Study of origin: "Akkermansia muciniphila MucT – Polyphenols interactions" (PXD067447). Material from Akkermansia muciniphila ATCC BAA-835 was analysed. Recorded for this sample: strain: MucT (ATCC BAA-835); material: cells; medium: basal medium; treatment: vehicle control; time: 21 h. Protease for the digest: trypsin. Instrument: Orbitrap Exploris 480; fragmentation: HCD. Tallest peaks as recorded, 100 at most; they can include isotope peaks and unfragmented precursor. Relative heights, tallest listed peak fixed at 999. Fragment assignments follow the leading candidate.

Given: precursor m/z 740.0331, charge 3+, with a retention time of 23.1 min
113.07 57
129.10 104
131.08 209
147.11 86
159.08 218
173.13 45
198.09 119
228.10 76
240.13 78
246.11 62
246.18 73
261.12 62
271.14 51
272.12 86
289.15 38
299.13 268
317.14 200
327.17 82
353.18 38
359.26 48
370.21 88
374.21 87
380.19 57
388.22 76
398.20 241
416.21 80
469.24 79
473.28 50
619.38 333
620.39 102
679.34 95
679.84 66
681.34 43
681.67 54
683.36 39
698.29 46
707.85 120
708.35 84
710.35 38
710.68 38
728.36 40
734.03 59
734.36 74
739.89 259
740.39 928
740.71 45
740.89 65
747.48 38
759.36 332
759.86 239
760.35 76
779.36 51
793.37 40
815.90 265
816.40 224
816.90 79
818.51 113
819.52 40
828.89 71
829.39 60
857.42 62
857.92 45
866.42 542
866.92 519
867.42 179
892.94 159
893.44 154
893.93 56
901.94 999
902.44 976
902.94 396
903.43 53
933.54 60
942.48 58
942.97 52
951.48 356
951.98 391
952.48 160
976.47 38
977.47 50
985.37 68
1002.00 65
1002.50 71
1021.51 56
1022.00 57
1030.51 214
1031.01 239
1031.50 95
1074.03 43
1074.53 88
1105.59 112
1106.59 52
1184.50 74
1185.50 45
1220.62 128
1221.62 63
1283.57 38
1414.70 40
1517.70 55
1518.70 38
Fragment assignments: 147.11 = y1+; 246.18 = y2+; 359.26 = y3+; 619.38 = y5+; 747.48 = y6+; 818.51 = y7+; 933.54 = y8+; 1105.59 = y10+; 1220.62 = y11+; 679.34 = y12++; 1414.70 = y13+; 707.85 = y13++; 1517.70 = y14+; 759.36 = y14++; 815.90 = y15++; 866.42 = y16++; 901.94 = y17++; 951.48 = y18++; 1002.00 = y19++; 1030.51 = y20++; 1074.03 = y21++; 159.08 = b2+; 317.14 = b4+; 416.21 = b5+; 129.10 = y1-H2O+; 857.42 = y16-H2O++; 892.94 = y17-H2O++; 942.48 = y18-H2O++; 1021.51 = y20-H2O++; 198.09 = b3-H2O+; 299.13 = b4-H2O+; 398.20 = b5-H2O+; 469.24 = b6-H2O+; 131.08 = a2+; 289.15 = a4+; 734.03 = prec-H2O+++; 228.10 = int SGT-H2O; 246.11 = int SGT; 261.12 = int PY; 374.21 = int PYL; 473.28 = int PYLV; 620.39 = y5+ 13C; 679.84 = y12++ 13C; 708.35 = y13++ 13C; 734.36 = prec-H2O+++ 13C; 759.86 = y14++ 13C; 760.35 = y14++ 13C2; 816.40 = y15++ 13C; 816.90 = y15++ 13C2; 819.52 = y7+ 13C; 857.92 = y16-H2O++ 13C; 866.92 = y16++ 13C; 867.42 = y16++ 13C2; 893.44 = y17-H2O++ 13C; 893.93 = y17-H2O++ 13C2; 902.44 = y17++ 13C; 902.94 = y17++ 13C2; 903.43 = y17++ 13C3; 942.97 = y18-H2O++ 13C; 951.98 = y18++ 13C; 952.48 = y18++ 13C2; 1002.50 = y19++ 13C; 1022.00 = y20-H2O++ 13C; 1031.01 = y20++ 13C; 1031.50 = y20++ 13C2; 1074.53 = y21++ 13C; 1106.59 = y10+ 13C; 1221.62 = y11+ 13C; 1518.70 = y14+ 13C
Shortlist:
#1 ASGTVATICGHDGDDAKPYLVK	99%
Modified residues: none
Theoretical neutral mass: 2217.0736 Da
Bonds covered: 19 of 21
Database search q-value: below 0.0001
Organism: Akkermansia muciniphila
Order not fixed by the main ion series: G13-D14, P18-Y19